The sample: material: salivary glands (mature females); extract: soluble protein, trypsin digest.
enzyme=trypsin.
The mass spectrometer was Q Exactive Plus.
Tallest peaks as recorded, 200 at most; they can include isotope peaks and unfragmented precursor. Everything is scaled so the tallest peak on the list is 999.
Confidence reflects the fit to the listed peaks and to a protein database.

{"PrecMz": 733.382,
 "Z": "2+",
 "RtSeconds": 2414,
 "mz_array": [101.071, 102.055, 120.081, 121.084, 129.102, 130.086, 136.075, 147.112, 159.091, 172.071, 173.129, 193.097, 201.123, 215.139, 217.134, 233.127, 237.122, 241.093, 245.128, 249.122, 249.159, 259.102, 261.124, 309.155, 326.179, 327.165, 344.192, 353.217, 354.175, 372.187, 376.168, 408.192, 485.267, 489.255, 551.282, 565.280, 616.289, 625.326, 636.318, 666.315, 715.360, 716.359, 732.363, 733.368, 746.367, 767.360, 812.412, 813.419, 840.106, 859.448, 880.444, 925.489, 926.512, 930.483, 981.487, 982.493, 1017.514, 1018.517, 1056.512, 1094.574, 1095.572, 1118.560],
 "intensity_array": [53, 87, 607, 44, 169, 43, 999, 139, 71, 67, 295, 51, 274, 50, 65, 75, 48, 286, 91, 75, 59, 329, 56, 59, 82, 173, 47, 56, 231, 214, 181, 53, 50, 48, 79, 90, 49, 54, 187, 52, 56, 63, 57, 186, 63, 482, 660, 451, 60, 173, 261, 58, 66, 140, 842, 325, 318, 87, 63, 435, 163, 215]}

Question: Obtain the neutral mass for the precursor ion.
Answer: 1464.749 Da = 2 × (m/z − 1.00728).

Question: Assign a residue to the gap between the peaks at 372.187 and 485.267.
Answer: Gap 113.080: leucine or isoleucine (L/I), residue mass 113.084.

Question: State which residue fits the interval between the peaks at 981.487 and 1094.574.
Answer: A difference of 113.087 is observed; it matches leucine or isoleucine (L/I), residue mass 113.084.

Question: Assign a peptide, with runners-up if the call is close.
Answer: GNSLITIMATETSK
Probability: 0.99
Alternatives: nothing close

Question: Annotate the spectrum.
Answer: 102.055: E immonium, 129.102: y1-H2O, 130.086: y1-NH3, 147.112: y1, 172.071: b2, 241.093: b3-H2O, 259.102: b3, 344.192: a4, 354.175: b4-H2O, 372.187: b4, 485.267: b5, 565.280: y5, 636.318: y6, 767.360: y7, 880.444: y8, 981.487: y9, 982.493: y9 13C, 1094.574: y10, 1095.572: y10 13C

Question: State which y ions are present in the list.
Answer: y1, y5, y6, y7, y8, y9 and y10.